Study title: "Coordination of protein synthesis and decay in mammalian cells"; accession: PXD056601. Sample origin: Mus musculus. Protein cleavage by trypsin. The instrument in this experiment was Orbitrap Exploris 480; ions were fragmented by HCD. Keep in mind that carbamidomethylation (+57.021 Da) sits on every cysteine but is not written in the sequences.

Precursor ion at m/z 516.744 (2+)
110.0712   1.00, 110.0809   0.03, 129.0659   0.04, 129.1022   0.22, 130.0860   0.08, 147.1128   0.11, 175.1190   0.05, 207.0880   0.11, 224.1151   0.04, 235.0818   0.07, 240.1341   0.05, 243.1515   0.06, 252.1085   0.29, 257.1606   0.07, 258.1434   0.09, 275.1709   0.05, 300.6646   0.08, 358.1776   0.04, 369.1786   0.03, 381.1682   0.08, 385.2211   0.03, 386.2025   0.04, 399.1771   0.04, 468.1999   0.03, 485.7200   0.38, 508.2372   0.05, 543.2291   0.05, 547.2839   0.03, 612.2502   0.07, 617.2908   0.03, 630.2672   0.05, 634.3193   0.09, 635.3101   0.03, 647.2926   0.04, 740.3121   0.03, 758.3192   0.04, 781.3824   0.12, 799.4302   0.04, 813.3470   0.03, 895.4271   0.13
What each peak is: {"imm H": 110.0712, "b2": 252.1085, "y1-H2O": 129.1022, "y8": 895.4271, "y7": 781.3824, "y1": 147.1128, "y6": 634.3193, "y2-NH3": 258.1434, "y1-NH3": 130.0860, "b3-H2O": 381.1682, "b6-H2O": 612.2502, "y2-H2O": 257.1606, "b2-NH3": 235.0818, "b6": 630.2672, "b5": 543.2291, "parent-NH3++": 508.2372, "y2": 275.1709, "b7": 758.3192, "b3": 399.1771, "y3-NH3": 386.2025, "a2": 224.1151, "y5": 547.2839, "y6-NH3": 617.2908, "b4-H2O": 468.1999, "b7-H2O": 740.3121, "y3-H2O": 385.2211}
Proposed peptides: {"HNFSGSQQK": "very strong, 99%"}
Chemical formula: C43H65N15O15 | Calculated mass: 1031.4785 Da | Matched intensity: 74% | Bonds covered: 8 of 8 | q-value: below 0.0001 | Source protein: Zinc finger ZZ-type and EF-hand domain-containing protein 1 (Zzef1, Q5SSH7) | Location: 2719-2727 | Residues the ladder does not order: none